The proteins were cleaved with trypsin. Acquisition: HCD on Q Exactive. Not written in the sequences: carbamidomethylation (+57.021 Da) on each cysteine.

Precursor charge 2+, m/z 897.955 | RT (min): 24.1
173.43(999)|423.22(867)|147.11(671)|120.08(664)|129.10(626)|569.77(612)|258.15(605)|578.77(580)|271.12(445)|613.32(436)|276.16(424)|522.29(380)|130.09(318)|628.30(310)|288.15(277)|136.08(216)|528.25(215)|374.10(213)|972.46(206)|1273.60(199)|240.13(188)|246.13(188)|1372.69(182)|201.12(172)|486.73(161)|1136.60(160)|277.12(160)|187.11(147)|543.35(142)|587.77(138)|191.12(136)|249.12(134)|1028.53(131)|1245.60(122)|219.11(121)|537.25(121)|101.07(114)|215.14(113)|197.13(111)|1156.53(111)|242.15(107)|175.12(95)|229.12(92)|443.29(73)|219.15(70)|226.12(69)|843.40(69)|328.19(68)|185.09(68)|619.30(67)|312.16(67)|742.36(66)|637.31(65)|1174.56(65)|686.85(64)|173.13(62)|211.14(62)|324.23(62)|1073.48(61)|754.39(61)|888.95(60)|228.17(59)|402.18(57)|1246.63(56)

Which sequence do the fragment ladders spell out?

Precursor neutral mass is 1793.895 Da (m/z 897.955, charge state 2+).

Start at 19.018 (water plus a proton) and follow the y series from the C-terminus:
y1 147.11: +128.09 = K
y2 276.16: +129.05 = E
y3 423.22: +147.06 = F
y4 522.29: +99.07 = V
Delta mass, final y ion to intact peptide (MH+): 1272.61 = a stretch that the mass alone does not identify

b ladder, read from the N-terminal end, beginning with a proton (1.007):
b2 288.15: +287.14 = possibly M + R, or T + W (order not shown)
b ion 613.32: +325.17 = a stretch that the mass alone does not identify
b ion 742.36: +129.04 = E
b ion 843.40: +101.04 = T
b ion 972.46: +129.06 = E
b ion 1174.56: +202.10 = maybe T + T
b ion 1372.69: +198.13 = maybe V + V
From the last b ion to the whole peptide (MH+, less water): 404.20 = a stretch that the mass alone does not identify

Between the cleavages of b 1174.56 and y 522.29, by the precursor mass: 99.06 = V

Sequence with mass gaps: <287.14><325.17>ETE<202.10>VVFEK.

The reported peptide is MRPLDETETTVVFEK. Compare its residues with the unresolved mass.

287.14 Da is MR, whose residues add up to 287.142.
325.17 Da is PLD, whose residues add up to 325.164.
202.10 Da is TT, whose residues add up to 202.095.
The whole peptide comes to 1793.887 Da, against 1793.895 measured.

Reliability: 0.99
Explained peaks: 120.08 -> imm. F, 129.10 -> y1-H2O, 130.09 -> y1-NH3, 147.11 -> y1, 173.13 -> internal TV-CO, 201.12 -> internal TV, 211.14 -> internal PL, 229.12 -> internal LD, 249.12 -> internal FE-CO, 258.15 -> y2-H2O, 271.12 -> b2-NH3, 276.16 -> y2, 277.12 -> internal FE, 288.15 -> b2, 423.22 -> y3, 486.73 -> b8++, 522.29 -> y4, 528.25 -> b9-H2O++, 537.25 -> b9++, 578.77 -> b10-H2O++, 587.77 -> b10++, 613.32 -> b5, 628.30 -> b11-H2O++, 637.31 -> b11++, 686.85 -> b12++, 742.36 -> b6, 754.39 -> y13++, 843.40 -> b7, 888.95 -> precursor-H2O++, 972.46 -> b8, 1073.48 -> b9, 1156.53 -> b10-H2O, 1174.56 -> b10, 1273.60 -> b11, 1372.69 -> b12